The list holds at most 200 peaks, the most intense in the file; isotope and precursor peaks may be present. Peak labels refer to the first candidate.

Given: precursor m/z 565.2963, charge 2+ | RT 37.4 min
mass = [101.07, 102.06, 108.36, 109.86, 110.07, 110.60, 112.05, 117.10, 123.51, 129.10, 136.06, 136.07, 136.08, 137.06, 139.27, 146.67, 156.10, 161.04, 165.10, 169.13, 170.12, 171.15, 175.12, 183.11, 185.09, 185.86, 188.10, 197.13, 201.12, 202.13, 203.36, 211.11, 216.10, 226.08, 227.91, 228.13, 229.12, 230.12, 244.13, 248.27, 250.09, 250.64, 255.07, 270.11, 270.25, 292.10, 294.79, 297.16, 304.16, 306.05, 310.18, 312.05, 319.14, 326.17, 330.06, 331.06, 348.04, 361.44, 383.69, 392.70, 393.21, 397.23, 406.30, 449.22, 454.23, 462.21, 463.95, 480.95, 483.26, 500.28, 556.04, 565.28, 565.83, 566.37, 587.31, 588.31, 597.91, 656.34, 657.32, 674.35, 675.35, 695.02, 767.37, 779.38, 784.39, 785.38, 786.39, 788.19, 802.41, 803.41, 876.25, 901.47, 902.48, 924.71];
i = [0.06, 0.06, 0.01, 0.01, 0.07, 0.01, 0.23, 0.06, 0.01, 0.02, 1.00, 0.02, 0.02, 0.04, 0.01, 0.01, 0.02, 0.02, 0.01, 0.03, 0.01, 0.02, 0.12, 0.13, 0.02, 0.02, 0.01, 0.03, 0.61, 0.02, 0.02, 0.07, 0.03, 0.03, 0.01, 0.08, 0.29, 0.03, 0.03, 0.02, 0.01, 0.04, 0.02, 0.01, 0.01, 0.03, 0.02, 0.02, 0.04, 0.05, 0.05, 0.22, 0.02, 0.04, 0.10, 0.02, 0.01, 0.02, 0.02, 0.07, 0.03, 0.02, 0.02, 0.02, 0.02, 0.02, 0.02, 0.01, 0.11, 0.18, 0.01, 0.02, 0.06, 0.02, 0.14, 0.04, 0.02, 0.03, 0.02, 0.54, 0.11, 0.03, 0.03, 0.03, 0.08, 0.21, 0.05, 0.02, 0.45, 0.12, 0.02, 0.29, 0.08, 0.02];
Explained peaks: 175.12 (y1), 304.16 (y2), 500.28 (y4), 587.31 (y5), 674.35 (y6), 802.41 (y7), 901.47 (y8), 229.12 (b2), 483.26 (y4-NH3), 656.34 (y6-H2O), 657.32 (y6-NH3), 784.39 (y7-H2O), 785.38 (y7-NH3), 392.70 (y7-H2O 2+), 211.11 (b2-H2O), 310.18 (b3-H2O), 102.06 (a1), 201.12 (a2), 169.13 (int. PV-CO), 185.09 (int. SP), 188.10 (int. QS-CO), 197.13 (int. PV), 216.10 (int. QS), 228.13 (int. VQ), 326.17 (int. PVE), 101.07 (immonium Q), 202.13 (a2 isotope), 230.12 (b2 isotope), 393.21 (y7-H2O 2+ isotope), 675.35 (y6 isotope), 786.39 (y7-NH3 isotope), 803.41 (y7 isotope), 902.48 (y8 isotope)
Matches:
- EVVQSSPVER	confident
Modifications: none
Calculated mass: 1128.5775 Da
Precursor mass error: +0.5 ppm
Intensity explained: 58%
Bonds covered: 7 of 9
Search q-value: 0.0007
Source protein: Nucleoprotein TPR (TPR, P12270)
Protein positions: 1799-1808
Species: Homo sapiens
Order not fixed by the main ion series: E1-V2, P7-V8

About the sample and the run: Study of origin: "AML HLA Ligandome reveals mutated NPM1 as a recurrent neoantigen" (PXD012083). Sample source (organism): Homo sapiens. Measurement was carried out with no protease digestion. These are HCD spectra.